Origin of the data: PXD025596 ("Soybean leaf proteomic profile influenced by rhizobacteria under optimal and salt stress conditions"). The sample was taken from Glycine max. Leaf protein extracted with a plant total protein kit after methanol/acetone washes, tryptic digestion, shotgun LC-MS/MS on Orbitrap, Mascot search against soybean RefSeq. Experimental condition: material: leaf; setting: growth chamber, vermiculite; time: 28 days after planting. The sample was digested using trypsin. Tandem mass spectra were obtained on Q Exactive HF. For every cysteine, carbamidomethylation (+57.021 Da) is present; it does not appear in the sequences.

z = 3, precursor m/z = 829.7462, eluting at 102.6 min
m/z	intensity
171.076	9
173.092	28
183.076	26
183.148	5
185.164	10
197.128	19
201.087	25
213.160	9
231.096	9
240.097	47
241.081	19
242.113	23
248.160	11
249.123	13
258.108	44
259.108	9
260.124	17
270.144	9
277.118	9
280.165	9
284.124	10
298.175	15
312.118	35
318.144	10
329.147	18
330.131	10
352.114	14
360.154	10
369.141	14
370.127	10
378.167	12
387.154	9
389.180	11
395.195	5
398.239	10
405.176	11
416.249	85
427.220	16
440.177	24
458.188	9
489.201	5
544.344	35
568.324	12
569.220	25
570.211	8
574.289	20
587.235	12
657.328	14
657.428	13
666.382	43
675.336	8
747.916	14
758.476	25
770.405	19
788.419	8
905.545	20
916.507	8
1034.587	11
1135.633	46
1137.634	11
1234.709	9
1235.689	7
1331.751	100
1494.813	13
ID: EAEQEFTSAYPVTEFTIKPATK - 99%
Mods: none
Molecular formula: C113H171N25O38
Theoretical neutral mass: 2486.2217 Da
Species: Glycine max
Measured neutral mass: 2486.217 Da
Marked peaks: 173.092 a2 | 183.076 b2-H2O | 197.128 PV internal | 201.087 b2 | 231.096 TE internal | 240.097 EQ-H2O internal | 242.113 TSA-H2O internal | 248.160 y2 | 249.123 FT internal | 258.108 EQ internal | 259.108 EF-H2O internal | 260.124 TSA internal | 270.144 PAT internal | 277.118 EF internal | 280.165 PVT-H2O internal | 298.175 PVT internal | 312.118 b3-H2O | 329.147 AEQ internal | 330.131 b3 | 360.154 EFT-H2O internal | 378.167 EFT internal | 398.239 y4-H2O | 405.176 QEF internal | 416.249 y4 | 427.220 PVTE internal | 440.177 b4-H2O | 458.188 b4 | 544.344 y5 | 568.324 y10^2 | 569.220 b5-H2O | 574.289 PVTEF internal | 587.235 b5 | 657.428 y6 | 666.382 y12^2 | 675.336 PVTEFT internal | 747.916 y13^2 | 758.476 y7 | 905.545 y8 | 1034.587 y9 | 1135.633 y10 | 1234.709 y11 | 1331.751 y12 | 1494.813 y13